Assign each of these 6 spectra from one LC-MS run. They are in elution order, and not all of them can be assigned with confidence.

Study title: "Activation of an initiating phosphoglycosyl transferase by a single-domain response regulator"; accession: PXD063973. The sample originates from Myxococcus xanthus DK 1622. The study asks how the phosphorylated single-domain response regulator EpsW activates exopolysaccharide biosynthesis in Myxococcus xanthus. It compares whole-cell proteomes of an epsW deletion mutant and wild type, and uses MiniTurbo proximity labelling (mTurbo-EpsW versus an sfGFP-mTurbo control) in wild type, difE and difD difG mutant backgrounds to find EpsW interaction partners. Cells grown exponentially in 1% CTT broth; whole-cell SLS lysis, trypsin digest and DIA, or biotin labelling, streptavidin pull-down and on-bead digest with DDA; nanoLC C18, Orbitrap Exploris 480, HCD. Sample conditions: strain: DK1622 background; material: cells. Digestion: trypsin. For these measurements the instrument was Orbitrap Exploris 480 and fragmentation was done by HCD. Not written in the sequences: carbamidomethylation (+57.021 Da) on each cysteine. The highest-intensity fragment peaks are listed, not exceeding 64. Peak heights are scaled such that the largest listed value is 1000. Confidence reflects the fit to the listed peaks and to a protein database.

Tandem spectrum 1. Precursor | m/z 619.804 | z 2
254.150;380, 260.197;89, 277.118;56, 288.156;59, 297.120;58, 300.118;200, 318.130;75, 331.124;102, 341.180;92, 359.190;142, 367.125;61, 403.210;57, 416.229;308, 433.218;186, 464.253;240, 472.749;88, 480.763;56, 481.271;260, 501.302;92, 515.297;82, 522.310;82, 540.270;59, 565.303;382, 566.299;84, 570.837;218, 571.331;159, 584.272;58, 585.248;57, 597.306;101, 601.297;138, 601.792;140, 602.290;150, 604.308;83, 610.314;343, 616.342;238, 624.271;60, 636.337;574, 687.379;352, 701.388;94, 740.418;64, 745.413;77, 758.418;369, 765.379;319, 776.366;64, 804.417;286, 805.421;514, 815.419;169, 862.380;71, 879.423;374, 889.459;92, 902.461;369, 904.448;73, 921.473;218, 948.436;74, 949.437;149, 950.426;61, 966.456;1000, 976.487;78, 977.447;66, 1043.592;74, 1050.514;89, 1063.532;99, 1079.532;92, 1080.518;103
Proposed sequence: STEYAATVPSGR (0.99)
Assignments:
| m/z | ion |
|---|---|
| 416.229 | y_4 |
| 515.297 | y_5 |
| 616.342 | y_6 |
| 687.379 | y_7 |
| 758.418 | y_8 |
| 921.473 | y_9 |
| 1050.514 | y_10 |
| 318.130 | b_3 |
| 740.418 | y_8-H2O |
| 904.448 | y_9-NH3 |
| 300.118 | b_3-H2O |

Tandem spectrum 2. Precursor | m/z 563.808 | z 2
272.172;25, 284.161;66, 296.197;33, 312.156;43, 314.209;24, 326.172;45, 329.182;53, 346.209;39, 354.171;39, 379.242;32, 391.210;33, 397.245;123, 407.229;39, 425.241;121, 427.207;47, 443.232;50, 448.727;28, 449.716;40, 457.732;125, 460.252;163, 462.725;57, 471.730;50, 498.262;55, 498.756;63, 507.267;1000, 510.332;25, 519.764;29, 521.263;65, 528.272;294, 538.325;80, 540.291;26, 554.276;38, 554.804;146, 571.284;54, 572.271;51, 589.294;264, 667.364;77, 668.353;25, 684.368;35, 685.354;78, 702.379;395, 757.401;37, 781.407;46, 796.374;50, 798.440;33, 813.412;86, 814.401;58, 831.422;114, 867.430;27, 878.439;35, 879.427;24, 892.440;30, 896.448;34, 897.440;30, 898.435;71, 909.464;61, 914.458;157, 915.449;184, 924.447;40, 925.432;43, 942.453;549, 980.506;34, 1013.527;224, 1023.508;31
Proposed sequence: LVT[Dehydrated]ELENQAK (0.65); LVTE[Dehydrated]LENQAK (0.20)
Assignments under the best match:
| m/z | ion |
|---|---|
| 346.209 | y_3 |
| 460.252 | y_4 |
| 589.294 | y_5 |
| 702.379 | y_6 |
| 831.422 | y_7 |
| 914.458 | y_8 |
| 457.732 | y_8(2+) |
| 1013.527 | y_9 |
| 507.267 | y_9(2+) |
| 296.197 | b_3 |
| 425.241 | b_4 |
| 538.325 | b_5 |
| 667.364 | b_6 |
| 781.407 | b_7 |
| 909.464 | b_8 |
| 980.506 | b_9 |
| 329.182 | y_3-NH3 |
| 571.284 | y_5-H2O |
| 572.271 | y_5-NH3 |
| 684.368 | y_6-H2O |
| 685.354 | y_6-NH3 |
| 813.412 | y_7-H2O |
| 814.401 | y_7-NH3 |
| 896.448 | y_8-H2O |
| 897.440 | y_8-NH3 |
| 448.727 | y_8-H2O(2+) |
| 498.262 | y_9-H2O(2+) |
| 498.756 | y_9-NH3(2+) |
| 407.229 | b_4-H2O |
| 892.440 | b_8-NH3 |
| 397.245 | a_4 |
| 510.332 | a_5 |
| 554.804 | precursor-H2O(2+) |
| 312.156 | internal VT[Dehydrated]E |
| 326.172 | internal T[Dehydrated]EL |

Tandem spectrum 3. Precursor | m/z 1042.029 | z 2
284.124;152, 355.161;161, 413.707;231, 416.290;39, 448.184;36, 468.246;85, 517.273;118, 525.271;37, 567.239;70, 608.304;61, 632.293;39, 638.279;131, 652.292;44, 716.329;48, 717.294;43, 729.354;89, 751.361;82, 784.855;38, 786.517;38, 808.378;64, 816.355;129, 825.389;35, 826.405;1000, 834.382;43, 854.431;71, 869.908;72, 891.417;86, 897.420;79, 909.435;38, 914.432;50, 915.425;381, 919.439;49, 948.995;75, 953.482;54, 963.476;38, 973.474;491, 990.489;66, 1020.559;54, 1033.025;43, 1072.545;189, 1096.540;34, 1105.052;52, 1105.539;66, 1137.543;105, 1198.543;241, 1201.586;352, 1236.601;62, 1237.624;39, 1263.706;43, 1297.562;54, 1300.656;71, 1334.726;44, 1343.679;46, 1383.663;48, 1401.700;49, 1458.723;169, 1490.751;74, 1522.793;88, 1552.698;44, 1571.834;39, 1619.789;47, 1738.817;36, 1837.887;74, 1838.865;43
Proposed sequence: GEFNIGMAAATPDGLTVAVVK, carrying a sodium ion in place of a proton (+21.982 Da) at an undetermined site (0.40)
Assignments:
| m/z | ion |
|---|---|
| 416.290 | y_4 |
| 786.517 | y_8 |
| 1020.559 | y_10 |
| 1263.706 | y_13 |
| 1334.726 | y_14 |
| 1522.793 | y_16 |
| 948.995 | y_19(2+) |
| 448.184 | b_4 |
| 891.417 | b_9 |
| 1297.562 | b_13 |
| 1738.817 | b_18 |
| 1837.887 | b_19 |
| 1033.025 | precursor-H2O(2+) |

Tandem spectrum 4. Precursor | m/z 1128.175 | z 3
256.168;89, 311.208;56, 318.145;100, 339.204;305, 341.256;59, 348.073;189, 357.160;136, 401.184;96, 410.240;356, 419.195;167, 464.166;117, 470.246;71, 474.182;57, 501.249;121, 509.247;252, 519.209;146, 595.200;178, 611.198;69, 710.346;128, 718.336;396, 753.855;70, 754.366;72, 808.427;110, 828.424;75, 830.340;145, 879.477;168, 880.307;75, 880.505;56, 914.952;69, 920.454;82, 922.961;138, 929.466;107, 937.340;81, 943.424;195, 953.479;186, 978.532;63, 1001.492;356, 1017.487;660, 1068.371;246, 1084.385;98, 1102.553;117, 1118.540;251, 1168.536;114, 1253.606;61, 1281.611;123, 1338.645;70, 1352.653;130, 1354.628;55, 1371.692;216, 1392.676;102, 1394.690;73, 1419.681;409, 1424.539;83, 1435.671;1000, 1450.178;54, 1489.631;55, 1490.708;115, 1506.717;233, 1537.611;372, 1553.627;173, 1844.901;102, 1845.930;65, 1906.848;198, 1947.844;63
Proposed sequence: MMSGGMPGMGMPMQLPQIAPGYTPPMGQAAM[Oxidation]AK at M+1 (0.55); MMSGGMPGMGMPMQLPQIAPGYTPPM[Oxidation]GQAAMAK at M+1 (0.35)
Assignments under the best match:
| m/z | ion |
|---|---|
| 1017.487 | y_10 |
| 509.247 | y_10(2+) |
| 1118.540 | y_11 |
| 1281.611 | y_12 |
| 1435.671 | y_14 |
| 718.336 | y_14(2+) |
| 1506.717 | y_15 |
| 753.855 | y_15(2+) |
| 1844.901 | y_18 |
| 922.961 | y_18(2+) |
| 464.166 | b_5 |
| 595.200 | b_6 |
| 880.307 | b_9 |
| 937.340 | b_10 |
| 1068.371 | b_11 |
| 1424.539 | b_14 |
| 1537.611 | b_15 |
| 419.195 | y_4-NH3 |
| 318.145 | internal PGY |
| 339.204 | internal QLP |
| 357.160 | internal PMQ |
| 410.240 | internal PQIA |
| 470.246 | internal PMQL |
| 474.182 | internal PGMGM |

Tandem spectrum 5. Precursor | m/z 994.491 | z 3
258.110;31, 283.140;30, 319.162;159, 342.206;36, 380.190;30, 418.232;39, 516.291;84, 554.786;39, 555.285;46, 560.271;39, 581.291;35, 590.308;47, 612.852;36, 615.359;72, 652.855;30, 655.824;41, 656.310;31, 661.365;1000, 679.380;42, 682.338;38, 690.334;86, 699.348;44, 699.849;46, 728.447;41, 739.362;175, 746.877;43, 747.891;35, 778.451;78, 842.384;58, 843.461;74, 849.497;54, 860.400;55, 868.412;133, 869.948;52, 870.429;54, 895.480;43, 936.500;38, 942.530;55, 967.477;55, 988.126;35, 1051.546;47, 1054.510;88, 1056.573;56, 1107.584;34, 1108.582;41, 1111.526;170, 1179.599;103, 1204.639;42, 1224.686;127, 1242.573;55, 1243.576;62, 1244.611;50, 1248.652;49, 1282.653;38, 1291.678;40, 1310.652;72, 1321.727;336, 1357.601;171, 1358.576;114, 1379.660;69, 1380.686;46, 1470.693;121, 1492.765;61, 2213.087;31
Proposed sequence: IHSVIEVASDGAMSIIDMGSVEGTYVN[Deamidated]GK at M+1 (0.90)
Assignments:
| m/z | ion |
|---|---|
| 319.162 | y_3 |
| 418.232 | y_4 |
| 581.291 | y_5 |
| 682.338 | y_6 |
| 739.362 | y_7 |
| 868.412 | y_8 |
| 967.477 | y_9 |
| 1054.510 | y_10 |
| 1111.526 | y_11 |
| 1242.573 | y_12 |
| 1357.601 | y_13 |
| 1470.693 | y_14 |
| 679.380 | b_6 |
| 778.451 | b_7 |
| 849.497 | b_8 |
| 936.500 | b_9 |
| 1051.546 | b_10 |
| 1108.582 | b_11 |
| 554.786 | b_11(2+) |
| 1179.599 | b_12 |
| 590.308 | b_12(2+) |
| 1310.652 | b_13 |
| 655.824 | b_13(2+) |
| 699.348 | b_14(2+) |
| 869.948 | b_17(2+) |
| 661.365 | b_6-H2O |
| 1379.660 | b_14-H2O |
| 690.334 | b_14-H2O(2+) |
| 1492.765 | b_15-H2O |
| 746.877 | b_15-H2O(2+) |
| 1282.653 | a_13 |
| 988.126 | precursor-H2O(3+) |
| 342.206 | internal VIE |
| 555.285 | b_11(2+) M+1 |
| 699.849 | b_14(2+) M+1 |
| 1243.576 | y_12 M+1 |

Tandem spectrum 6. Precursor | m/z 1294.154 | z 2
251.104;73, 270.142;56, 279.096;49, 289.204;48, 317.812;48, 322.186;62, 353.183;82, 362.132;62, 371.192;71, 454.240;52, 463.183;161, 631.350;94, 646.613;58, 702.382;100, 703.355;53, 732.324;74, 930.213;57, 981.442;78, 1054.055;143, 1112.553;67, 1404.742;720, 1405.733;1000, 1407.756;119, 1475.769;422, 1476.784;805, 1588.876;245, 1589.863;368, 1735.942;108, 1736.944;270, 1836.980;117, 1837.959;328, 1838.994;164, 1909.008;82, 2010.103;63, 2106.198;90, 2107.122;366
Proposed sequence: DYTTPTATFIAPEVTLDESLVFR at M+1 (0.90)
Assignments:
| m/z | ion |
|---|---|
| 322.186 | y_2 |
| 1404.742 | y_12 |
| 1475.769 | y_13 |
| 1588.876 | y_14 |
| 1735.942 | y_15 |
| 1836.980 | y_16 |
| 279.096 | b_2 |
| 362.132 | b_3-H2O |
| 463.183 | b_4-H2O |
| 732.324 | b_7-H2O |
| 251.104 | a_2 |
| 371.192 | internal TPTA |
| 631.350 | internal PTATFI |
| 1405.733 | y_12 M+1 |
| 1476.784 | y_13 M+1 |
| 1736.944 | y_15 M+1 |